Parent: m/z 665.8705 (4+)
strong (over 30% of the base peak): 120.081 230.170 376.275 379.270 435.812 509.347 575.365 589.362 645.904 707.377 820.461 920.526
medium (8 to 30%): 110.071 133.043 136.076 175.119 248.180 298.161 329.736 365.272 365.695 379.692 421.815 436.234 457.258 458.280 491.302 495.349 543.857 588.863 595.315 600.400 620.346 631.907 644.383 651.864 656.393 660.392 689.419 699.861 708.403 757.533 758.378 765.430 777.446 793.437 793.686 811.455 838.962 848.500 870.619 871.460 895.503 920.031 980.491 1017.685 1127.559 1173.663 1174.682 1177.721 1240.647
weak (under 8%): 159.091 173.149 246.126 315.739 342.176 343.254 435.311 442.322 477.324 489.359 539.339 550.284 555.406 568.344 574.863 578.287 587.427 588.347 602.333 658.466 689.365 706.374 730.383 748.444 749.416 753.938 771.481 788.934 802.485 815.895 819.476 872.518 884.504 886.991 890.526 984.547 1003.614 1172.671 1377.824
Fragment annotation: {"110.071": "imm H", "120.081": "imm F", "136.076": "imm Y", "230.170": "cleaved tag", "298.161": "b4²⁺", "376.275": "y1", "379.692": "b5²⁺", "436.234": "b6²⁺", "477.324": "y2", "578.287": "b4-NH3", "595.315": "b4", "651.864": "y9²⁺", "708.403": "y10²⁺", "730.383": "a5", "758.378": "b5", "765.430": "y11²⁺", "802.485": "y5", "838.962": "y12²⁺", "871.460": "b6", "886.991": "y13-NH3²⁺", "895.503": "y13²⁺", "984.547": "b7"}
Peptide: [TMT6plex]-HGGNYLLFNLSEQRPDITK[TMT6plex]
Conf.: secure
Formula: C114[13C]8H192N30[15N]2O34 | Precursor mass error: +1.5 ppm | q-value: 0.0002 | Source protein: Tensin-1 (Tns1, E9Q0S6) | Position in protein: 222-240
Likely also present: [TMT6plex]-K[TMT6plex]AVLFC[Carbamidomethyl]LSEDK[TMT6plex], 3+, precursor 666.39. Ions: y2 491.302, y3 620.346, b2 658.466, y4 707.377, b3 757.533, y5 820.461, b4 870.619, y6 980.491, b5 1017.685, y7 1127.559, b6 1177.721, y8 1240.647, b8 1377.824

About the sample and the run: Source species: Mus musculus. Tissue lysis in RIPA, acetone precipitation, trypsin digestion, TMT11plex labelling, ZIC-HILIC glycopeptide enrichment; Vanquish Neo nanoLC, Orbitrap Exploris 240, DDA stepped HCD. Conditions of this sample: strain: C57BL/6N; sex: male and female mixed in TMT set. Protease used: trypsin. Instrument used: Orbitrap Exploris 240. Fragmentation used: HCD.